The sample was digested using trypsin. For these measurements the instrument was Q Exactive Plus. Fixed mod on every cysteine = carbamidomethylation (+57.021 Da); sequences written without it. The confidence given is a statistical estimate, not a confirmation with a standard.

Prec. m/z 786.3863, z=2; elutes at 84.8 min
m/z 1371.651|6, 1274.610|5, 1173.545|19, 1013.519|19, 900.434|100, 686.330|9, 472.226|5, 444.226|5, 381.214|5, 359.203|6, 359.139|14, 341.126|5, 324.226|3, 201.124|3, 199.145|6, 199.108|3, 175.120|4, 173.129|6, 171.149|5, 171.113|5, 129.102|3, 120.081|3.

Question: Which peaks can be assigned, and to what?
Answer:
171.11 → internal PT-CO
173.13 → a2
175.12 → y1
199.11 → internal PT
201.12 → b2
341.13 → internal PTC-H2O
359.14 → internal PTC
359.20 → y3
381.21 → b4-H2O
472.23 → internal LPTC
686.33 → y12++
900.43 → y8
1013.52 → y9
1173.55 → y10
1274.61 → y11
1371.65 → y12

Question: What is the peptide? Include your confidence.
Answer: SLPTCLPVCGQPSR
Conf.: 99%